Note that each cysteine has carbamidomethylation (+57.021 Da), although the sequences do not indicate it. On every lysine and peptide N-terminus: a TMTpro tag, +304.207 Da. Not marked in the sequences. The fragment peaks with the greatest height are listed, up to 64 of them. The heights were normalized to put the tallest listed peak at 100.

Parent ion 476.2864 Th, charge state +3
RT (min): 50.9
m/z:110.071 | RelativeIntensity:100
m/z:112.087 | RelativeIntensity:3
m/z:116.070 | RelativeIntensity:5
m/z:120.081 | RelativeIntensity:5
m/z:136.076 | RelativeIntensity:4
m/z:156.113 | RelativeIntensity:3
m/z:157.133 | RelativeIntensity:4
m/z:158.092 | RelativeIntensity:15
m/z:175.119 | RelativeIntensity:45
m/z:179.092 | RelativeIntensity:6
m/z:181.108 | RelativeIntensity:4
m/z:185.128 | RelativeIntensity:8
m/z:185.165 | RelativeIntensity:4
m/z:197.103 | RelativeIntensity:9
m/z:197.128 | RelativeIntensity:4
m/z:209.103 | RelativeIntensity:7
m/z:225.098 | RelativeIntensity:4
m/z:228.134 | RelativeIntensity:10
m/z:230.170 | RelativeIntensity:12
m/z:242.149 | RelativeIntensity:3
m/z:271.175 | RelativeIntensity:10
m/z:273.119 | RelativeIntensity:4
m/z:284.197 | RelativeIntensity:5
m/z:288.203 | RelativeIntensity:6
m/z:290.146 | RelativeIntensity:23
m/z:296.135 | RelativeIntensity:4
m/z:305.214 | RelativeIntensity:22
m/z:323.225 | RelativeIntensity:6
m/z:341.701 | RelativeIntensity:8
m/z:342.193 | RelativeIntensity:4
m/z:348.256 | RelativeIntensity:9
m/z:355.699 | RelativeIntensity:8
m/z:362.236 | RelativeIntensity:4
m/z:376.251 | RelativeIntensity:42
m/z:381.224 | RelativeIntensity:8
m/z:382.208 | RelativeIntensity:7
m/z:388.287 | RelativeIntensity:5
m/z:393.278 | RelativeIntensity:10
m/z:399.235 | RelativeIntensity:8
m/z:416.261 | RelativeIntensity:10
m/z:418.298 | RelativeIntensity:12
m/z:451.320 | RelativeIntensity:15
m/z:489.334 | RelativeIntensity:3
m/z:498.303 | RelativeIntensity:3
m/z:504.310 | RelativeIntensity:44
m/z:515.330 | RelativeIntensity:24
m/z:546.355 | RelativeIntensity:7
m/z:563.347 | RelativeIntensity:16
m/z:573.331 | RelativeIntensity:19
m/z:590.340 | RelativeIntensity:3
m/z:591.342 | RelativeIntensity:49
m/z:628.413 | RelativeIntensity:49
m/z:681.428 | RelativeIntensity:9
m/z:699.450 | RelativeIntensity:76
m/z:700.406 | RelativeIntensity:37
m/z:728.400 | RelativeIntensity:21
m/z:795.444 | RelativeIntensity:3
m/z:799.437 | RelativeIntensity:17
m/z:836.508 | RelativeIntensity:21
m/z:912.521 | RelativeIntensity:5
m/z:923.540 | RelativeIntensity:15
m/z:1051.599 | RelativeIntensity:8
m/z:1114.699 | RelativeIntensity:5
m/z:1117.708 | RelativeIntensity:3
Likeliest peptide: AQSHALVQLR (prob. 99%)
Mods: only the fixed ones
Theoretical neutral mass: 1425.8377 Da
Precursor mass error: -0.2 ppm
Backbone bonds with an ion: 9 of 9
Protein match: G-patch domain and KOW motifs-containing protein (Gpkow, Q56A08)
Position in protein: 454-463
Labelled peaks: [(175.119, "y1+"), (288.203, "y2+"), (416.261, "y3+"), (515.330, "y4+"), (628.413, "y5+"), (699.450, "y6+"), (836.508, "y7+"), (923.540, "y8+"), (1051.599, "y9+"), (376.251, "b1+"), (504.310, "b2+"), (591.342, "b3+"), (728.400, "b4+"), (799.437, "b5+"), (912.521, "b6+"), (158.092, "y1-NH3+"), (271.175, "y2-NH3+"), (399.235, "y3-NH3+"), (498.303, "y4-NH3+"), (573.331, "b3-H2O+"), (355.699, "b4-H2O++"), (348.256, "a1+"), (563.347, "a3+"), (700.406, "a4+"), (157.133, "internal AL-CO"), (181.108, "internal HA-CO"), (185.128, "internal AL"), (197.103, "internal SH-CO"), (209.103, "internal HA"), (225.098, "internal SH"), (228.134, "internal VQ"), (242.149, "internal QL"), (284.197, "internal ALV"), (296.135, "internal SHA"), (110.071, "imm. H"), (112.087, "imm. R-NH3"), (305.214, "cleaved tag")]

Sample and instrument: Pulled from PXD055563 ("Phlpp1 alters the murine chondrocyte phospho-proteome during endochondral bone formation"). Biological source: Mus musculus. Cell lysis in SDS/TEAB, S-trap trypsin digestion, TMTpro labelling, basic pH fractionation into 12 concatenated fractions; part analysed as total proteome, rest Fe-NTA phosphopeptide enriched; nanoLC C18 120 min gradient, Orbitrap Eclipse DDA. Conditions of this sample: material: chondrocytes; extract: total protein (unenriched); fraction: 05. Enzyme used for proteolysis: trypsin.